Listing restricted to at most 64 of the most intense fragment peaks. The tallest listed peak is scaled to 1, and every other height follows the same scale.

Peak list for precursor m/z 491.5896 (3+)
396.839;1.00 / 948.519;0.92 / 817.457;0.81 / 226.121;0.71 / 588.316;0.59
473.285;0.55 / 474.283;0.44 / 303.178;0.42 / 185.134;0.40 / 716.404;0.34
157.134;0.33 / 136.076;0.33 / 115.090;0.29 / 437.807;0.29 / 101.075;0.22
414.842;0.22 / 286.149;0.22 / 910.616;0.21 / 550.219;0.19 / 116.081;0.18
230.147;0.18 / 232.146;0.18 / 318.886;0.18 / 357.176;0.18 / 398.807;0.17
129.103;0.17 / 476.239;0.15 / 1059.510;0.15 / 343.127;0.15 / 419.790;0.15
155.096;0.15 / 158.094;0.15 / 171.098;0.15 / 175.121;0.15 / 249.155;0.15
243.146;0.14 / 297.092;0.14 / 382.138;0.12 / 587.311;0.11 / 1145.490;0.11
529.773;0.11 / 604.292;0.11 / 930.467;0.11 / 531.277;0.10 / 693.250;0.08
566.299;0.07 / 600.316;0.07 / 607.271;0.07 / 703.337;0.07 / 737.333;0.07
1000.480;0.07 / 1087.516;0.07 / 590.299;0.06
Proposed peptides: {"LADPQMTKDAVAGR": "near certain"}
Modifications: none | Formula: C61H105N19O21S | Theoretical neutral mass: 1471.7453 Da | Precursor mass error: +1.1 ppm | Protein's organism: Corynebacterium glutamicum
Ion assignments: 157.134 -> a2; 158.094 -> y1-NH3; 175.121 -> y1; 286.149 -> y3-NH3; 303.178 -> y3; 357.176 -> internal DAVA; 473.285 -> y5; 529.773 -> y10-H2O^2; 587.311 -> y11^2; 588.316 -> y6; 716.404 -> y7; 817.457 -> y8; 930.467 -> y9-H2O; 1000.480 -> b9; 1059.510 -> y10-NH3

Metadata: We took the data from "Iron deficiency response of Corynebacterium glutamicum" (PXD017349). Species: Corynebacterium glutamicum ATCC 13032. The sample: strain: ATCC 13032; genotype: wild type; material: cells; medium: glucose minimal medium; time: late exponential phase; treatment: regular iron; dose: 36 µM iron. The protease here was trypsin. Data were collected on TripleTOF 6600.